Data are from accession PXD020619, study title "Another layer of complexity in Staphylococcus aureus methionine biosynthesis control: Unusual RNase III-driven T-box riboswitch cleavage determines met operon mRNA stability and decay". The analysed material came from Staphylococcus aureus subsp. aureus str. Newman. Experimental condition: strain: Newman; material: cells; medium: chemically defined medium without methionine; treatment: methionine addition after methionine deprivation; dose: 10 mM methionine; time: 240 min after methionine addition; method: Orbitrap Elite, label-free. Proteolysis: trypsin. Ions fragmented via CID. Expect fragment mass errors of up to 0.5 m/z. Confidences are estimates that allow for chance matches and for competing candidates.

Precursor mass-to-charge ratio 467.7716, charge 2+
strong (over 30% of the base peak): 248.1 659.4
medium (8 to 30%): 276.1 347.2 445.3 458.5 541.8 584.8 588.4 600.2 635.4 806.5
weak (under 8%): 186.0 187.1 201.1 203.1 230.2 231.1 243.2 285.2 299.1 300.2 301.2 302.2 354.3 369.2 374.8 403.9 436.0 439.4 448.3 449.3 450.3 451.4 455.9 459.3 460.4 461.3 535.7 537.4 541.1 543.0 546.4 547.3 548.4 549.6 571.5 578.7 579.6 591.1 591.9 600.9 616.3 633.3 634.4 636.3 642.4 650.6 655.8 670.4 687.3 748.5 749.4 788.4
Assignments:
mz,ion
248.1,y2 or a2
276.1,b2
347.2,b3 or y3
403.9,y7++
458.5,prec-H2O++
460.4,y4
461.3,y4 isotope
588.4,y5
642.4,y6-NH3
659.4,y6
670.4,b6-NH3
687.3,b6
806.5,y7
Candidate sequences:
- [+57.0215]-AFAQLVTK (confidence 75%)
- anything else (confidence 25%)
Neutral mass: 933.529 Da